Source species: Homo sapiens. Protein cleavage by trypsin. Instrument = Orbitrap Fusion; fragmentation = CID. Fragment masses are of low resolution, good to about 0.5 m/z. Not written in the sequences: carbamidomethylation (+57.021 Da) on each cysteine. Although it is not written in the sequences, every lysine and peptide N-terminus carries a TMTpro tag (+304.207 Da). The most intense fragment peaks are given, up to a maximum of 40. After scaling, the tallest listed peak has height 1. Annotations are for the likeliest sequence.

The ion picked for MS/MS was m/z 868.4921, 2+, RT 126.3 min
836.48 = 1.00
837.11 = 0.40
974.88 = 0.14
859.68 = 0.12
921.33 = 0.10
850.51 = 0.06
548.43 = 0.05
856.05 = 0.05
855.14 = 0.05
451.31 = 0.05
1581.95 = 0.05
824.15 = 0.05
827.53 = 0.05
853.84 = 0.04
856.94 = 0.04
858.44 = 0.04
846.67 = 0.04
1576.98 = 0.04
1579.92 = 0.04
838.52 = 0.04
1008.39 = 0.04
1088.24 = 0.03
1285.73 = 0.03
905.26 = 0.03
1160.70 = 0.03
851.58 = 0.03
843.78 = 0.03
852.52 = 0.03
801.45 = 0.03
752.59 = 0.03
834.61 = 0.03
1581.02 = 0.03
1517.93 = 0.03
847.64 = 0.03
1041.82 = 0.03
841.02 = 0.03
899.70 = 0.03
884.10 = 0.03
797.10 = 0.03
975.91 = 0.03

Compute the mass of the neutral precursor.
The neutral mass is 1734.970 Da, from (m/z − 1.00728) × 2.

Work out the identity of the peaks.
y1 +K: 451.31
y4 +GML: 752.59
y5 +F: 899.70
y8 +GGM[+15.9949]: 1160.70
b6: 837.11
b10: 1285.73
a3: 548.43
prec-H2O²⁺: 859.68

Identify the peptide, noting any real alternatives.
GTLGGM[+15.9949]FGMLK, secure

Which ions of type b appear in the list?
b6 and b10.